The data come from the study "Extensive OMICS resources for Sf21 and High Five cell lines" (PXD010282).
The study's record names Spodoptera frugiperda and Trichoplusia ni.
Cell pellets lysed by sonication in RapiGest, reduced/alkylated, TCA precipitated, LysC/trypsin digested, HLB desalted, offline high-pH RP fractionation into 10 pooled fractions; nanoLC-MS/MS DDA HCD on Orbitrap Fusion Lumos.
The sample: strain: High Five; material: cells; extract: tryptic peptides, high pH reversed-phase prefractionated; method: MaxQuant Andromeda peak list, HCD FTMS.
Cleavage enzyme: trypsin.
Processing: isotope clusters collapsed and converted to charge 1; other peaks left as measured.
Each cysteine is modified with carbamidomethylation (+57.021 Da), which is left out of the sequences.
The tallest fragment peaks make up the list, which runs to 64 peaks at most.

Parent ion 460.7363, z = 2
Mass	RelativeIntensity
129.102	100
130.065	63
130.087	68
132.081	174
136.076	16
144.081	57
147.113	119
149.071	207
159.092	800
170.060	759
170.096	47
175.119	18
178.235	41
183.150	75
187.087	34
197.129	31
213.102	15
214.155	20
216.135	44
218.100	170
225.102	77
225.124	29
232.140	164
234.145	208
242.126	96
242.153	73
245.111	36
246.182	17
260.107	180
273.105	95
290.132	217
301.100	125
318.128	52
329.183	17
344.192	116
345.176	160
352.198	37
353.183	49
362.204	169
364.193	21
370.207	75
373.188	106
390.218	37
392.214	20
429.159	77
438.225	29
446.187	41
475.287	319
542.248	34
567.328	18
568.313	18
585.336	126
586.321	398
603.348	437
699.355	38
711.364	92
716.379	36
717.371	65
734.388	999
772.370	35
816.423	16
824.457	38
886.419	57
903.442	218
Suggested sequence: WMQLQSK (prob. 0.99)
Chemical formula: C41H65N11O11S
Calculated mass: 919.4586 Da
Precursor error: -0.6 ppm
Share of listed intensity explained: 60%
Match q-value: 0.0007
Observed mass: 919.458 Da
Residues the ladder does not order: none
Peak labels:
| m/z | ion |
|---|---|
| 129.102 | y1-H2O |
| 130.087 | y1-NH3 |
| 147.113 | y1 |
| 159.092 | imm W |
| 216.135 | y2-H2O |
| 234.145 | y2 |
| 260.107 | MQ internal |
| 290.132 | a2 |
| 318.128 | b2 |
| 329.183 | LQS internal |
| 344.192 | y3-H2O |
| 345.176 | y3-NH3 |
| 362.204 | y3 |
| 370.207 | QLQ internal |
| 373.188 | MQL internal |
| 429.159 | b3-NH3 |
| 446.187 | b3 |
| 475.287 | y4 |
| 542.248 | b4-NH3 |
| 585.336 | y5-H2O |
| 586.321 | y5-NH3 |
| 603.348 | y5 |
| 716.379 | y6-H2O |
| 734.388 | y6 |